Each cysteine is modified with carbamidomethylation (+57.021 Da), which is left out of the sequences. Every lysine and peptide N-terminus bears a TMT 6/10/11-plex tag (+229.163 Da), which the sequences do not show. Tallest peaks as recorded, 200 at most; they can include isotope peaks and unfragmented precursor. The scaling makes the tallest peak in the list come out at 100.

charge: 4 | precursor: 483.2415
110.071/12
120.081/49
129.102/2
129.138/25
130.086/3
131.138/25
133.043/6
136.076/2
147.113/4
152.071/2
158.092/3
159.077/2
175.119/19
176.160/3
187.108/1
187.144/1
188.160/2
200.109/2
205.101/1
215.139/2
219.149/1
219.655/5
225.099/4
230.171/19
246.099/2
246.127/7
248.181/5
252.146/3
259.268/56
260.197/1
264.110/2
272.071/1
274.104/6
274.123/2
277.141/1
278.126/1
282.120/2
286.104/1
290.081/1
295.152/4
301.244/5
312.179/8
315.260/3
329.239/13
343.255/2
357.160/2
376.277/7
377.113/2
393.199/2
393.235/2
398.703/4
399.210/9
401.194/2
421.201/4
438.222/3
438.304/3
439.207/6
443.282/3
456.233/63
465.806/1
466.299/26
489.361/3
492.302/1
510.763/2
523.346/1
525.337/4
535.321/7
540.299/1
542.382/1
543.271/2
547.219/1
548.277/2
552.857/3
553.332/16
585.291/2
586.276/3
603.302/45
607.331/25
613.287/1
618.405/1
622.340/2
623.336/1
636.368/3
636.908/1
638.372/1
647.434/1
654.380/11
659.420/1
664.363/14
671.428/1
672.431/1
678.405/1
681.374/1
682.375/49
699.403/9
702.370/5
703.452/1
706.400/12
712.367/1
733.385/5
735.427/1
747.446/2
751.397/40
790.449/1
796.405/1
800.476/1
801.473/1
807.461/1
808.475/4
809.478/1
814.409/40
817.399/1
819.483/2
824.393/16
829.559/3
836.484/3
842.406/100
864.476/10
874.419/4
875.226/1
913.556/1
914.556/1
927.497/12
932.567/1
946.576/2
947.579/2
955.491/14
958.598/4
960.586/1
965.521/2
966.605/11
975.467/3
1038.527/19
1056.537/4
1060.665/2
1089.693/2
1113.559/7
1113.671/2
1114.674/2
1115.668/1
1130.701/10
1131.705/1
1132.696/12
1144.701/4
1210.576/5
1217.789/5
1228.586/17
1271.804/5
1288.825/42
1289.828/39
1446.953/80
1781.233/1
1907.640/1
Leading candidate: VHSECLTGDVFGSHR (prob. 99%)
Molecular formula: C79[13C]4H129N24[15N]O26S
Precursor mass error: +0.2 ppm
Intensity explained: 59%
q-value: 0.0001
Taxon: Bacillus subtilis
Neutral mass: 1928.937 Da
Order taken from the database: none
Explained peaks: y1 (175.12), y2 (312.18), y3 (399.21), y3++ (200.11), y4 (456.23), y5 (603.30), y6 (702.37), y7 (817.40), y8 (874.42), y9 (975.47), b1 (329.24), b2 (466.30), b3 (553.33), b4 (682.38), b5 (842.41), b6 (955.49), b7 (1056.54), b8 (1113.56), b9 (1228.59), y1-NH3 (158.09), y2-NH3 (295.15), y4-H2O (438.22), y4-NH3 (439.21), y5-H2O (585.29), y5-NH3 (586.28), b3-H2O (535.32), b4-H2O (664.36), b5-H2O (824.39), b7-H2O (1038.53), b8-H2O++ (548.28), b9-H2O (1210.58), a1 (301.24), a2 (438.30), a3 (525.34), a4 (654.38), a5 (814.41), a6 (927.50), int TG (159.08), int LT-CO (187.14), int LT (215.14), int HS (225.10), int CL-CO (246.13), int GSH-H2O (264.11), int EC-H2O (272.07), int TGD (274.10), int CL (274.12), int GSH (282.12), int EC (290.08), int SEC (377.11), immonium H (110.07), immonium F (120.08), immonium C(cam) (133.04), cleaved tag (230.17), reporter (129.14), reporter (131.14)

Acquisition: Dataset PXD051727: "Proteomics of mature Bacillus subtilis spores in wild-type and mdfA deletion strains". Organism(s): Bacillus subtilis PY79. Sample conditions: strain: PY79; material: mature spores; extract: high pH reversed-phase peptide fraction; fraction: 4. The proteins had been digested by trypsin. Data were collected on Orbitrap Fusion.